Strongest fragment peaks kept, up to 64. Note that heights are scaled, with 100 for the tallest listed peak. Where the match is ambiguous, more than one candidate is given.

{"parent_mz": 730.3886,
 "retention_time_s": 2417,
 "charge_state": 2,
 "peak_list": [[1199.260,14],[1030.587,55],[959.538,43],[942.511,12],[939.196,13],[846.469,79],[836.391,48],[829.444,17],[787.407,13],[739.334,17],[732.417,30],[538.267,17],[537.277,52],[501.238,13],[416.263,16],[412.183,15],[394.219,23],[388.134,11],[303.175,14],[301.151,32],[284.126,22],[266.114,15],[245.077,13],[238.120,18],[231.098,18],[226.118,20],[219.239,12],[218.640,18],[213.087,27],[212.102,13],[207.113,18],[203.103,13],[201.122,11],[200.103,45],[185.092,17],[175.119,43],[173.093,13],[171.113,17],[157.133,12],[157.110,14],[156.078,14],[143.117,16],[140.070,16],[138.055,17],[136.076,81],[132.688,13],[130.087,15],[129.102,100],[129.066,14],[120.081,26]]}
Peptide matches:
- ETAQAINGMKLQR: firm, 99%
Modifications: none
Elemental formula: C60H106N20O20S
Theoretical neutral mass: 1458.7613 Da
Intensity explained: 38%
Bond coverage: 8 of 12
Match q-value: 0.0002
Interpreted peaks:
157.11: y1-H2O
175.12: y1
203.10: a2
213.09: b2-H2O
231.10: b2
284.13: b3-H2O
301.15: int(TAQ)
303.18: y2
412.18: b4-H2O
416.26: y3
501.24: b5
732.42: y6
829.44: y7-NH3
846.47: y7
942.51: y8-NH3
959.54: y8
1030.59: y9

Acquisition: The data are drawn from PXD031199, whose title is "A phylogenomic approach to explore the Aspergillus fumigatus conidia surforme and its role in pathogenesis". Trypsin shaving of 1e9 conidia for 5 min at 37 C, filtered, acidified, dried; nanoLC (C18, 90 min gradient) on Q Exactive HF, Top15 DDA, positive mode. Recorded for this sample: material: conidial surface peptides (trypsin shaving); medium: potato dextrose agar. The enzyme used for digestion was trypsin. MS/MS acquired on Q Exactive HF.